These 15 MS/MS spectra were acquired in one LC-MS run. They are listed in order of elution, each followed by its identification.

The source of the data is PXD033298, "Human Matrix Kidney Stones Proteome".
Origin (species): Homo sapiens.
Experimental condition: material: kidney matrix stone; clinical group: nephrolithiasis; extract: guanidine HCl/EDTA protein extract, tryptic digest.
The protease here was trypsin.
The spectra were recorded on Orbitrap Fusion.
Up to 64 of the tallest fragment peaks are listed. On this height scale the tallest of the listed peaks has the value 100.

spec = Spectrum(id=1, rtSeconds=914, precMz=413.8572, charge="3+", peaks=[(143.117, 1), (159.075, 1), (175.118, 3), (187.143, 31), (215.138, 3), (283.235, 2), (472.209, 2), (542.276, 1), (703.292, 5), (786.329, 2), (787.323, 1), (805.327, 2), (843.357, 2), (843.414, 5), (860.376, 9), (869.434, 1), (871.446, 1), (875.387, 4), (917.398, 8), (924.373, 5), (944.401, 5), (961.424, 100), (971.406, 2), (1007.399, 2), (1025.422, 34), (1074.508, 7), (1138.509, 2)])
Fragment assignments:
175.118,y1
924.373,y7
1025.422,y8
1138.509,y9
215.138,b2
542.276,y4-NH3
703.292,y5-NH3
860.376,y7-CH4SO
961.424,y8-CH4SO
1074.508,y9-CH4SO
187.143,a2
First choice: TITGM[+15.9949]C[+58.0055]NNRR
P(correct): 90%
Precursor neutral mass: 1238.550 Da

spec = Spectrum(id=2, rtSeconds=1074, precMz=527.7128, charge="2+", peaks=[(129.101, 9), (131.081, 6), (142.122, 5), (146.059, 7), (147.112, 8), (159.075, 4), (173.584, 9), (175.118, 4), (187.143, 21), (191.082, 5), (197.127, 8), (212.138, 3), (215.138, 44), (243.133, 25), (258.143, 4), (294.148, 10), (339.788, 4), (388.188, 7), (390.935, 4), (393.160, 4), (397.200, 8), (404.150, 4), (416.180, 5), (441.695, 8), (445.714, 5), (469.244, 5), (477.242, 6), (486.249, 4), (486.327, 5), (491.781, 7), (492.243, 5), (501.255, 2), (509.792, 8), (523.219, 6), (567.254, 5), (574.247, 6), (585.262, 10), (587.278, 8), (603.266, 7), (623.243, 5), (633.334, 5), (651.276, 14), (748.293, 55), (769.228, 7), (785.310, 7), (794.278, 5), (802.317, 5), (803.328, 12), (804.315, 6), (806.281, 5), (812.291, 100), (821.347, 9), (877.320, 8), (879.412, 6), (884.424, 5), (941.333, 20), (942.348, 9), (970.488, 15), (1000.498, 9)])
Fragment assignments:
147.112,y1
294.148,y2
523.219,y4
651.276,y6
812.291,y7
941.333,y8
243.133,b2
404.150,b3
129.101,y1-H2O
587.278,y6-CH4SO
748.293,y7-CH4SO
794.278,y7-H2O
215.138,a2
First choice: LEC[+58.0055]GANDM[+15.9949]K
P(correct): 90%
Precursor neutral mass: 1053.411 Da

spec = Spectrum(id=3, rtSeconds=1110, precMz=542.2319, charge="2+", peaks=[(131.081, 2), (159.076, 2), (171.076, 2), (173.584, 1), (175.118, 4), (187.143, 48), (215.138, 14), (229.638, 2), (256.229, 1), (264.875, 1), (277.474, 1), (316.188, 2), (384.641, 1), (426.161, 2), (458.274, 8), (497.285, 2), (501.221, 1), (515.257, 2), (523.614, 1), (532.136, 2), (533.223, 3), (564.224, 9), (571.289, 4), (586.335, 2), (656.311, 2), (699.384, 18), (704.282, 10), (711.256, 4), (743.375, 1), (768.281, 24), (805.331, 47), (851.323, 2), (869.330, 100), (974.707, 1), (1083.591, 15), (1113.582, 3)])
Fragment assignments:
175.118,y1
564.224,y4
711.256,y5
768.281,y6
384.641,y6++
869.330,y7
215.138,b2
316.188,b3
704.282,y6-CH4SO
805.331,y7-CH4SO
851.323,y7-H2O
426.161,y7-H2O++
187.143,a2
533.223,p-H2O++
131.081,int(TG-CO)
159.076,int(TG)
First choice: TITGM[+15.9949]C[+58.0055]NNR
P(correct): 90%
Precursor neutral mass: 1082.449 Da

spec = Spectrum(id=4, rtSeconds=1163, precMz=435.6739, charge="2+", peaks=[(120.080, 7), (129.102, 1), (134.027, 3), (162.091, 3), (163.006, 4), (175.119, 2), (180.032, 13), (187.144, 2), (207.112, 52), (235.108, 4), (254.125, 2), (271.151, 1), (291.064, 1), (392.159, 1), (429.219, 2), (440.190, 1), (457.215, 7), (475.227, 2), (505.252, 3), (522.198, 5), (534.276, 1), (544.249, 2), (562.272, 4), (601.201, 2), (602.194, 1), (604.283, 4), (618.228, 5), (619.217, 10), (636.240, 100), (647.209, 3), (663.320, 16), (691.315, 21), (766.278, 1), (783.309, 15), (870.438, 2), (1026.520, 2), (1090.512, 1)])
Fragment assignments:
180.032,y1
522.198,y4
636.240,y5
783.309,y6
392.159,y6++
235.108,b2
505.252,b4
562.272,b5
691.315,b6
291.064,y2-H2O
618.228,y5-H2O
619.217,y5-NH3
766.278,y6-NH3
207.112,a2
534.276,a5
663.320,a6
271.151,int(NR)
457.215,int(NRGE)
120.080,imm(F)
First choice: SFNRGEC[+58.0055]
P(correct): 90%
Precursor neutral mass: 869.333 Da

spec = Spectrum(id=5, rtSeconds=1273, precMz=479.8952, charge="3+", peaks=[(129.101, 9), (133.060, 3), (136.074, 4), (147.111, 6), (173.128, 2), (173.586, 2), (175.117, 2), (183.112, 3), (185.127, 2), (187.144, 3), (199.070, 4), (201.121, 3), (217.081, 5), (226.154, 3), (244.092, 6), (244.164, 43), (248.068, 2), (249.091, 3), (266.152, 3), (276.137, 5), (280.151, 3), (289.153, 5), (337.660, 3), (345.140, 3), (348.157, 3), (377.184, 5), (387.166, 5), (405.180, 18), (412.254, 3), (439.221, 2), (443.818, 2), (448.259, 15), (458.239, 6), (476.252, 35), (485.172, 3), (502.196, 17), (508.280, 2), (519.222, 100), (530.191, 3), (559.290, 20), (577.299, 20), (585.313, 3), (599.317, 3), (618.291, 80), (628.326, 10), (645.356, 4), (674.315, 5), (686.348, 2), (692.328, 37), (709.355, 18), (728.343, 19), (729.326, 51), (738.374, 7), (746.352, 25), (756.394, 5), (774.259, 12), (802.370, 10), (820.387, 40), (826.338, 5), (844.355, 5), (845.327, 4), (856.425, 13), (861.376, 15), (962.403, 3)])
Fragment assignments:
147.111,y1
244.164,y2
405.180,y3
519.222,y4
618.291,y5
746.352,y6
861.376,y7
276.137,b2
377.184,b3
476.252,b4
577.299,b5
289.153,b5++
692.328,b6
820.387,b7
129.101,y1-H2O
226.154,y2-H2O
387.166,y3-H2O
502.196,y4-NH3
729.326,y6-NH3
844.355,y7-NH3
412.254,b4-CH4SO
458.239,b4-H2O
559.290,b5-H2O
280.151,b5-H2O++
628.326,b6-CH4SO
674.315,b6-H2O
337.660,b6-H2O++
802.370,b7-H2O
448.259,a4
173.128,int(TV-CO)
183.112,int(TV-H2O)
199.070,int(TD-H2O)
201.121,int(TV)
217.081,int(TD)
244.092,int(DQ)
249.091,int(M[+15.9949]T)
345.140,int(TDQ)
348.157,int(M[+15.9949]TV)
First choice: KM[+15.9949]TVTDQVNC[+58.0055]PK
P(correct): 90%
Precursor neutral mass: 1436.664 Da

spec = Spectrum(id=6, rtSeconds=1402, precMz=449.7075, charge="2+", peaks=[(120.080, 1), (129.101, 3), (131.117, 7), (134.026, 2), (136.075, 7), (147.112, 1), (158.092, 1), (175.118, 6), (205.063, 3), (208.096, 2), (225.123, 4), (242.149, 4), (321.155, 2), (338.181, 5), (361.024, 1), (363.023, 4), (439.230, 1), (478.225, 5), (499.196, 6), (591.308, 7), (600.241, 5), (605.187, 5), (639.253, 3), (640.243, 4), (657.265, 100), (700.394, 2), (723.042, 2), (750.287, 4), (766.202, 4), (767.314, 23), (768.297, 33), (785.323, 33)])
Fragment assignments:
175.118,y1
338.181,y2
499.196,y3
600.241,y4
657.265,y5
785.323,y6
242.149,b2
158.092,y1-NH3
321.155,y2-NH3
639.253,y5-H2O
640.243,y5-NH3
767.314,y6-H2O
768.297,y6-NH3
225.123,b2-NH3
136.075,imm(Y)
First choice: IQGTC[+58.0055]YR
P(correct): 90%
Precursor neutral mass: 897.400 Da

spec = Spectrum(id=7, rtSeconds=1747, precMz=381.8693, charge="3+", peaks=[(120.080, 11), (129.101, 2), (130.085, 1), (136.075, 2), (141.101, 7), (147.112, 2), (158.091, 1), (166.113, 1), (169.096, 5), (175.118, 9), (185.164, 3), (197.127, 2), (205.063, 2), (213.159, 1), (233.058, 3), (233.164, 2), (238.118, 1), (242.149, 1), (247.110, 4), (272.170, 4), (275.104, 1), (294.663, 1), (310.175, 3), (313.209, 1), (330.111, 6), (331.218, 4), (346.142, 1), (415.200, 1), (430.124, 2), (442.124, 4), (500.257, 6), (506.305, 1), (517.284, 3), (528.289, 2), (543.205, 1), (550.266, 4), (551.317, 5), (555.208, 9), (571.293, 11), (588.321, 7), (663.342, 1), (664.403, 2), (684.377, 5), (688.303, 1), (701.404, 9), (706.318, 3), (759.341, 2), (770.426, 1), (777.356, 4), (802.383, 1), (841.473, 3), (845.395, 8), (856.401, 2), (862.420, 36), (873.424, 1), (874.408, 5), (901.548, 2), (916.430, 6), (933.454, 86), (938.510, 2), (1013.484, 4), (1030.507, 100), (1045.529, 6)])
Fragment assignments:
175.118,y1
331.218,y2
166.113,y2++
517.284,y4
588.321,y5
294.663,y5++
701.404,y6
862.420,y7
933.454,y8
1030.507,y9
158.091,y1-NH3
313.209,y2-H2O
500.257,y4-NH3
571.293,y5-NH3
684.377,y6-NH3
845.395,y7-NH3
916.430,y8-NH3
1013.484,y9-NH3
141.101,int(PA-CO)
169.096,int(PA)
205.063,int(AC[+58.0055]-CO)
233.058,int(AC[+58.0055])
242.149,int(IAG)
247.110,int(C[+58.0055]I-CO)
275.104,int(C[+58.0055]I)
330.111,int(PAC[+58.0055])
346.142,int(AC[+58.0055]I)
First choice: IPAC[+58.0055]IAGERR
P(correct): 90%
Precursor neutral mass: 1142.586 Da

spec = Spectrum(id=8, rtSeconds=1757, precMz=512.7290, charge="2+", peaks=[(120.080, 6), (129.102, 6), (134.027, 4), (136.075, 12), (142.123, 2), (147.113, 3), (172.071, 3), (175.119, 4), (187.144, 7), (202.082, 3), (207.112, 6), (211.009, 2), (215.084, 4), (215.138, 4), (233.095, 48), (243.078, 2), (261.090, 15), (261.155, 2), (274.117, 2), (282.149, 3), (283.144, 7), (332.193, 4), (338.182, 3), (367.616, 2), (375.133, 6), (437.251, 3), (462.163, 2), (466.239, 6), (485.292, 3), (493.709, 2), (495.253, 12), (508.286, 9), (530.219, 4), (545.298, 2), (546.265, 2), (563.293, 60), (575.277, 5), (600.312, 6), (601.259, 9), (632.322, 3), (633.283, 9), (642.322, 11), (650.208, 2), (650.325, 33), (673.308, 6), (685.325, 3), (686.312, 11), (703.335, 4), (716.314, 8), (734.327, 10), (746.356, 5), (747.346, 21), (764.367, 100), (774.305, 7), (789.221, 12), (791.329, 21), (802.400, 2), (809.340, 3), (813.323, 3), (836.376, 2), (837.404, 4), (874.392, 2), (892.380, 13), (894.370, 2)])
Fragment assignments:
175.119,y1
466.239,y4
563.293,y5
282.149,y5++
650.325,y6
764.367,y7
261.090,b2
375.133,b3
462.163,b4
546.265,y5-NH3
746.356,y7-H2O
747.346,y7-NH3
243.078,b2-H2O
134.027,a1
233.095,a2
202.082,int(NS)
120.080,imm(F)
First choice: C[+58.0055]VNSPGSFR
P(correct): 90%
Precursor neutral mass: 1023.443 Da

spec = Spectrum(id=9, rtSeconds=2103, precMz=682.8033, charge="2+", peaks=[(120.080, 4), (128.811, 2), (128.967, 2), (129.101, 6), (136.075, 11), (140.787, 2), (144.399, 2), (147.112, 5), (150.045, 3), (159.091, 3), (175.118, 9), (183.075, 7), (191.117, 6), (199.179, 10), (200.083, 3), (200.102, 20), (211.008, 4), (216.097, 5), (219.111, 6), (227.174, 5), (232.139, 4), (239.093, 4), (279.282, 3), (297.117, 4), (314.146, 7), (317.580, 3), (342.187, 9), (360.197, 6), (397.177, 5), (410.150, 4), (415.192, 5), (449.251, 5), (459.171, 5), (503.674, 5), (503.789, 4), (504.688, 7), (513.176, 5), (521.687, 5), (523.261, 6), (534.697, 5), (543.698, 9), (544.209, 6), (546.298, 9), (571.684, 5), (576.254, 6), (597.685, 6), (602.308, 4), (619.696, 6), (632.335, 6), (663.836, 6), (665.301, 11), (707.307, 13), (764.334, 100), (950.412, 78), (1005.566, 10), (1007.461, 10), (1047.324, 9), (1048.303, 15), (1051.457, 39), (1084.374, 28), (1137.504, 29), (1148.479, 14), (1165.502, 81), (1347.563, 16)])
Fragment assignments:
175.118,y1
546.298,y5
707.307,y6
764.334,y7
950.412,y8
1051.457,y9
1165.502,y10
200.102,b2
314.146,b3
415.192,b4
1148.479,y10-NH3
183.075,b2-NH3
297.117,b3-NH3
397.177,b4-H2O
216.097,int(NT)
159.091,imm(W)
First choice: AQNTWGC[+58.0055]GNSLR
P(correct): 90%
Precursor neutral mass: 1363.592 Da

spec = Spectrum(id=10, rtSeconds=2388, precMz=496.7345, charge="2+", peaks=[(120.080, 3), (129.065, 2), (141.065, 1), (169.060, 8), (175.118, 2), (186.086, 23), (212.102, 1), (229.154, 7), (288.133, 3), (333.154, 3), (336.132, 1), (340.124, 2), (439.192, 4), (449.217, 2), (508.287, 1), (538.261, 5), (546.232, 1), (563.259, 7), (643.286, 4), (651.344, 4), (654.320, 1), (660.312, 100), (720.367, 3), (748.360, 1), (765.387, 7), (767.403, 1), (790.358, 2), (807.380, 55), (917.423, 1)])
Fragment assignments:
175.118,y1
336.132,y2
449.217,y3
563.259,y4
660.312,y5
807.380,y6
186.086,b2
333.154,b3
546.232,y4-NH3
643.286,y5-NH3
790.358,y6-NH3
169.060,b2-NH3
212.102,int(PN)
120.080,imm(F)
First choice: GQFPNLC[+58.0055]R
P(correct): 90%
Precursor neutral mass: 991.454 Da

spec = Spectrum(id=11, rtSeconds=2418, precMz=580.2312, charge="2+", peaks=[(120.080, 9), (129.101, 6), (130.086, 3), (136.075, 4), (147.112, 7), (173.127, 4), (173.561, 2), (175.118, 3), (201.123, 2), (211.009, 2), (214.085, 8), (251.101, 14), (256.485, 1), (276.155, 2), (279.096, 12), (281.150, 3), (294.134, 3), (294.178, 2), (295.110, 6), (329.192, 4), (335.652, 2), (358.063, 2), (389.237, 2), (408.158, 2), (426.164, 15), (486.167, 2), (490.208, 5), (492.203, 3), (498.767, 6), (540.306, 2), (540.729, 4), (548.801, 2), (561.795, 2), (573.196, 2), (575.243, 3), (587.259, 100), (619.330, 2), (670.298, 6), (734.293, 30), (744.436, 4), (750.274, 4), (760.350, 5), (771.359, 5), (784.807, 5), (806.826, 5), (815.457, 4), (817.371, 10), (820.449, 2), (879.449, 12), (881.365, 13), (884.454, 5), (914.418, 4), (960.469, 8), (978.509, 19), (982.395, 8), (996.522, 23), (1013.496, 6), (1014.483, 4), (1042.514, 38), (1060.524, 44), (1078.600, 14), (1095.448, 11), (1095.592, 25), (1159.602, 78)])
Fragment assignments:
175.118,y1
329.192,y3
490.208,y4
587.259,y5
294.134,y5++
734.293,y6
881.365,y7
279.096,b2
426.164,b3
573.196,b4
670.298,y6-CH4SO
408.158,b3-H2O
251.101,a2
120.080,imm(F)
136.075,imm(Y)
First choice: DYFM[+15.9949]PC[+58.0055]PGR
P(correct): 90%
Precursor neutral mass: 1158.448 Da

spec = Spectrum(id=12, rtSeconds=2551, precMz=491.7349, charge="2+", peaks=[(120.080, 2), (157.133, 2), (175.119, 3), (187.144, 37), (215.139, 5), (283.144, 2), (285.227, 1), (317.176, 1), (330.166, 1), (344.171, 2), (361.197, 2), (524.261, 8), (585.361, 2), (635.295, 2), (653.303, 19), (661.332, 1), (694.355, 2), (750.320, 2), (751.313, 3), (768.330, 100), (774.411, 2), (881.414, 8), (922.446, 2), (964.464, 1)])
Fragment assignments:
175.119,y1
361.197,y2
524.261,y3
653.303,y4
768.330,y5
881.414,y6
215.139,b2
330.166,b3
344.171,y2-NH3
635.295,y4-H2O
750.320,y5-H2O
187.144,a2
First choice: TLDEYWR
P(correct): 99%
Modified residues: none
Bond coverage: 6 of 6
Precursor neutral mass: 981.455 Da

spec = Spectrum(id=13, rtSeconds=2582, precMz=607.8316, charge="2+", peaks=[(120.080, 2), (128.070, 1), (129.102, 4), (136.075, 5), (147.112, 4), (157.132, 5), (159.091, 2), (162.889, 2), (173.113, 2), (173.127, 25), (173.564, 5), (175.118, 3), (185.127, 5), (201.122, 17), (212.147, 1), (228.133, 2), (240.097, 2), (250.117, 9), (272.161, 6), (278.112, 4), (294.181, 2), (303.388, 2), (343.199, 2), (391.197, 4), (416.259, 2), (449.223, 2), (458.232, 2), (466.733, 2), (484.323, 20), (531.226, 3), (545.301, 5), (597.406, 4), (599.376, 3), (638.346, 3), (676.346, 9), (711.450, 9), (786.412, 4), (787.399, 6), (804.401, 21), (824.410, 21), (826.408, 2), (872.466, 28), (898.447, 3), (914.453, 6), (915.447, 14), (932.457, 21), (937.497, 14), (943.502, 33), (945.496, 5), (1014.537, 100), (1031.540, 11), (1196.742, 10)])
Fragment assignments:
175.118,y1
484.323,y4
597.406,y5
711.450,y6
872.466,y7
943.502,y8
1014.537,y9
201.122,b2
272.161,b3
343.199,b4
173.127,a2
228.133,int(NL)
First choice: TVAAC[+58.0055]NLPIVR
P(correct): 90%
Precursor neutral mass: 1213.649 Da

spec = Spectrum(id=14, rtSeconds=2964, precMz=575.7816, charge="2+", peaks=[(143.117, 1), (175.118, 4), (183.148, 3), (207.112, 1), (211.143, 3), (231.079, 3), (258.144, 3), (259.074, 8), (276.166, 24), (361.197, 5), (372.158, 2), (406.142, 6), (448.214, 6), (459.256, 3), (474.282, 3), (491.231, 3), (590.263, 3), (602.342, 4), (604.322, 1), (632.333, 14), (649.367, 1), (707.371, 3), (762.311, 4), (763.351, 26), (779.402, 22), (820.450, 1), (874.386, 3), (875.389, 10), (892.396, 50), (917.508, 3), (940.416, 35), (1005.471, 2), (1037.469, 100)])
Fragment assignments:
175.118,y1
276.166,y2
448.214,y4
632.333,y6
779.402,y7
940.416,y8
1037.469,y9
211.143,b2
372.158,b3
875.389,b8
183.148,a2
231.079,int(PC[+58.0055]-CO)
259.074,int(PC[+58.0055])
406.142,int(PC[+58.0055]F)
590.263,int(PC[+58.0055]FLA)
First choice: IPC[+58.0055]FLAGDTR
P(correct): 90%
Precursor neutral mass: 1149.549 Da

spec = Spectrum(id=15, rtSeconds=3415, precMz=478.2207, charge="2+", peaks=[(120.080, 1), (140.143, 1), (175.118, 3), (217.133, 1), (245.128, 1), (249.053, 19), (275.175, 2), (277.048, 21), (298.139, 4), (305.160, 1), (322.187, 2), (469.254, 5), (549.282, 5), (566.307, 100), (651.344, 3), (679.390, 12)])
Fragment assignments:
175.118,y1
322.187,y2
469.254,y3
566.307,y4
679.390,y5
277.048,b2
305.160,y2-NH3
549.282,y4-NH3
249.053,a2
217.133,int(PF-CO)
245.128,int(PF)
120.080,imm(F)
First choice: DC[+58.0055]IPFFR
P(correct): 90%
Precursor neutral mass: 954.427 Da